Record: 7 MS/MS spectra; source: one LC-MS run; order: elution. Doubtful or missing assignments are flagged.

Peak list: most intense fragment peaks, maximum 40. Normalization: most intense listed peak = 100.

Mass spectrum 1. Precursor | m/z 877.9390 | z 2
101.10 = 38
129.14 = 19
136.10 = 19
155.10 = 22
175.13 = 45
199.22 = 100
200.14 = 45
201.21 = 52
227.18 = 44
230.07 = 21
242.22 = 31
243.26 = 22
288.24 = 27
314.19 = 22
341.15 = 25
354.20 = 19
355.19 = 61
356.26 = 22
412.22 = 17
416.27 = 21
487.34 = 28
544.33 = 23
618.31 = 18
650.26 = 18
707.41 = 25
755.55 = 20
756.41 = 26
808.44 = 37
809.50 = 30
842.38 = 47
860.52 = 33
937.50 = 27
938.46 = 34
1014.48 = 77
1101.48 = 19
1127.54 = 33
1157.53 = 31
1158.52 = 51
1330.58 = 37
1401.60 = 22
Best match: LLQAGN[Deamidated]GYETYQQLR, very likely, 85% / LLQ[Deamidated]AGNGYETYQQLR, long shot, 5%
The site of the modification is ambiguous.
Modifications: deamidation on N6; Chemical formula: C77H119N21O26; Precursor mass error: -0.0 ppm; Share of listed intensity explained: 35%
Labelled peaks, taking the likeliest candidate: 136.10: immonium Y, 175.13: y1+, 199.22: a2+, 227.18: b2+, 288.24: y2+, 355.19: b3+, 416.27: y3+, 544.33: y4+, 707.41: y5+, 808.44: y6+, 937.50: y7+, 1157.53: y9+

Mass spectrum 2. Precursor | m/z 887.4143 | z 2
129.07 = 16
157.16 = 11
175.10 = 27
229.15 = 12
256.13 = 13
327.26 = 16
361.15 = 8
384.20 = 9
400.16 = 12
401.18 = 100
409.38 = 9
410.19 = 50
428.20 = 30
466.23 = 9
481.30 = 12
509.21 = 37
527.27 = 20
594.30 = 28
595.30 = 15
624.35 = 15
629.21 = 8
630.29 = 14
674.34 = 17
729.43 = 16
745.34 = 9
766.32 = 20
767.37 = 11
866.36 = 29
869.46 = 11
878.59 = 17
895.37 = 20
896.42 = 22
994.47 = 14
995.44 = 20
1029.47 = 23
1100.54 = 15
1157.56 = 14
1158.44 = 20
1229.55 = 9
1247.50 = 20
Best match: ESGAT[Dehydrated]VFAYHVNDPER, toss-up, 45% / ES[Dehydrated]GATVFAYHVNDPER, long shot, 25% / E[Dehydrated]SGATVFAYHVNDPER, long shot, 15%
The site of the modification is ambiguous.
Labelled peaks, taking the likeliest candidate: 157.16: y1-H2O+, 175.10: y1+, 256.13: b3-H2O+, 327.26: b4-H2O+, 384.20: y3-NH3+, 400.16: a5+, 401.18: y3+, 410.19: b5-H2O+, 428.20: b5+, 509.21: b6-H2O+, 527.27: b6+, 624.35: y10++, 630.29: y5+, 674.34: b7+, 729.43: y6+, 745.34: b8+, 866.36: y7+, 878.59: precursor-H2O++, 1029.47: y8+, 1100.54: y9+, 1229.55: y10-H2O+, 1247.50: y10+

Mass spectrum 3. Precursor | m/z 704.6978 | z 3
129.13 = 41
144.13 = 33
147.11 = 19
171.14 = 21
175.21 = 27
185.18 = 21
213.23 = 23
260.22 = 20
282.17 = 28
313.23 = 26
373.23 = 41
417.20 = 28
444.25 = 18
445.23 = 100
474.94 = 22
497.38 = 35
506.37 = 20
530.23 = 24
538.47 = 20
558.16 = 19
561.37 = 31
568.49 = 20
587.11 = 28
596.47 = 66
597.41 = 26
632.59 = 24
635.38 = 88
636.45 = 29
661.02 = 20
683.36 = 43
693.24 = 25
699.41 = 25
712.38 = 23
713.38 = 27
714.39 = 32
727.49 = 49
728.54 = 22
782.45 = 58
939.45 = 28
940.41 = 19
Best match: RGVLAVMPDM[Oxidation]DKFPYTVR as its M+1 isotope, near certain, 99%
Modifications: oxidation on M10; Chemical formula: C94H151N25O26S2; Share of listed intensity explained: 48%
Labelled peaks: 129.13: a1+, 175.21: y1+, 313.23: b3+, 444.25: b12+++, 497.38: b5+, 538.47: y4+, 587.11: y9++, 596.47: b6+, 597.41: b6+ M+1, 635.38: y5+, 636.45: y5+ M+1, 693.24: y11++, 727.49: b7+, 728.54: b7+ M+1, 782.45: y6+, 939.45: b9+, 940.41: b9+ M+1

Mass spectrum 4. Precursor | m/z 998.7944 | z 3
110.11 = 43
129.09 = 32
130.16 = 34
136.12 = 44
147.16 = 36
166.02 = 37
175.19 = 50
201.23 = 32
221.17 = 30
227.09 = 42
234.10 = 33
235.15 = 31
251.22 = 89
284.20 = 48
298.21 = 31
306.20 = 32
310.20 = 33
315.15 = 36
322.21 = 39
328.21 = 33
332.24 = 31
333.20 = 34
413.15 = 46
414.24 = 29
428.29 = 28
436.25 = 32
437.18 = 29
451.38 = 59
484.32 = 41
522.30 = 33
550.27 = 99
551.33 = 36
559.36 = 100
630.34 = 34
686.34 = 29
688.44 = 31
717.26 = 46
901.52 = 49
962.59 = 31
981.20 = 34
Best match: IHAEVPADEAPETTEGYEGFYHLASMK as its M+2 isotope, very likely, 90%
Modifications: none; Chemical formula: C133H194N32O45S; Share of listed intensity explained: 37%
Labelled peaks: 110.11: immonium H, 129.09: y1-H2O+, 136.12: immonium Y, 147.16: y1+, 251.22: b2+, 322.21: b3+, 436.25: y4+, 451.38: b4+, 550.27: b5+, 551.33: b5+ M+1, 630.34: b12++, 686.34: y6+, 962.59: b9+

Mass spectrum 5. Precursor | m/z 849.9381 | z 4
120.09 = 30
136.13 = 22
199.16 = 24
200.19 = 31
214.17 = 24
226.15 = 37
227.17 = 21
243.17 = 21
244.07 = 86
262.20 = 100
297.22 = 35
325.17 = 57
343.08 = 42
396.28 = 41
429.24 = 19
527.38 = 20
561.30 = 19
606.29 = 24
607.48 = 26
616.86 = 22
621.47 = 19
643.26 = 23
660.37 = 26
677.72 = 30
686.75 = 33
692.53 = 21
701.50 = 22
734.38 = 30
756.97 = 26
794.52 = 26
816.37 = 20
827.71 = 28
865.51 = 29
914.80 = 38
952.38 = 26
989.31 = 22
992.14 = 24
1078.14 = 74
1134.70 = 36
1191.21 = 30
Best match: ENVAQLFN[Deamidated]VLLGDSHGLNIETLDKDVALDSR, toss-up, 55% / ENVAQ[Deamidated]LFNVLLGDSHGLNIETLDKDVALDSR, long shot, 30% / ENVAQLFNVLLGDSHGLNIETLDKDVALDSR as its M+1 isotope, long shot, 10%
Labelled peaks, taking the likeliest candidate: 120.09: immonium F, 226.15: b2-H2O+, 244.07: b2+, 262.20: y2+, 325.17: b3-H2O+, 343.08: b3+, 561.30: y5+, 616.86: y11++, 643.26: y6-NH3+, 660.37: y6+, 756.97: y21+++, 794.52: y22+++, 827.71: y23+++, 914.80: y25+++, 992.14: y18++, 1078.14: y20++, 1134.70: y21++, 1191.21: y22++

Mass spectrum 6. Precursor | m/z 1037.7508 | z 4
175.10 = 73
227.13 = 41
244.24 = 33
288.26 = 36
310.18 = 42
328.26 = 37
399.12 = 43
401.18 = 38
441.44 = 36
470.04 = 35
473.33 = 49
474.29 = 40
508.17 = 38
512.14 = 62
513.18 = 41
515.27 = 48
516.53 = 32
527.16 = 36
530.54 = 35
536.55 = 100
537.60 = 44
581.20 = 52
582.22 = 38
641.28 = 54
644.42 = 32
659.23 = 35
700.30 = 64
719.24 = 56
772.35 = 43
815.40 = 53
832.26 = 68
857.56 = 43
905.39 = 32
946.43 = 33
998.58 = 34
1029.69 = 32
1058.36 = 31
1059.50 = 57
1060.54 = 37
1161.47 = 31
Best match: NEQM[Oxidation]AELLSGALAPETLAESFIAVC[Carbamidomethyl]GEQLDEN[Deamidated]GQNLIR, likely, 75% / NEQM[Oxidation]AELLSGALAPETLAESFIAVC[Carbamidomethyl]GEQLDENGQN[Deamidated]LIR, long shot, 5%
The site of the modification is ambiguous.
Labelled peaks, taking the likeliest candidate: 175.10: y1+, 288.26: y2+, 401.18: y3+, 515.27: y4+, 700.30: y6+, 719.24: b6+, 815.40: y7+, 832.26: b7+, 1059.50: y9+, 1060.54: y9+ M+1

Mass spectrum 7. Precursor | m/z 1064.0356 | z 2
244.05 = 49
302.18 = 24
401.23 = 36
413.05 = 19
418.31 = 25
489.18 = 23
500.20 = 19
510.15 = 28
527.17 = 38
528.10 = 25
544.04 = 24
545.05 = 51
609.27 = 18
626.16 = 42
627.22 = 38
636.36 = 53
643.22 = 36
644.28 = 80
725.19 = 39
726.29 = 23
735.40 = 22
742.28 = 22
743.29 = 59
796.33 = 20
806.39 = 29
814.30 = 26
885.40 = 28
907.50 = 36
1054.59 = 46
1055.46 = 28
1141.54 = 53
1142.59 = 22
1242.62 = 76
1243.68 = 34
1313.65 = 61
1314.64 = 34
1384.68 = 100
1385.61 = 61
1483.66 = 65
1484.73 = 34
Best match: DQN[Deamidated]GEVVAATSFTAVFASALK, very likely, 95%
Modifications: deamidation on N3; Chemical formula: C94H147N23O33; Precursor mass error: +1.6 ppm; Share of listed intensity explained: 82%
Labelled peaks: 244.05: b2+, 401.23: y4-NH3+, 418.31: y4+, 489.18: y5+, 527.17: b5-H2O+, 545.05: b5+, 626.16: b6-H2O+, 636.36: y6+, 644.28: b6+, 725.19: b7-H2O+, 735.40: y7+, 742.28: y15++, 743.29: b7+, 796.33: b8-H2O+, 806.39: y8+, 814.30: b8+, 885.40: b9+, 907.50: y9+, 1054.59: y10+, 1141.54: y11+, 1142.59: y11+ M+1, 1242.62: y12+, 1243.68: y12+ M+1, 1313.65: y13+, 1314.64: y13+ M+1, 1384.68: y14+, 1385.61: y14+ M+1, 1483.66: y15+, 1484.73: y15+ M+1

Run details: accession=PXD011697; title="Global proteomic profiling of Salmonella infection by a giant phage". Sample from Salmonella phage SPN3US. Experimental condition: material: cells; medium: M9CA medium with glucose. Digestion protease: trypsin. Instrument | Orbitrap Fusion Lumos. Expect fragment mass errors of up to 0.5 m/z.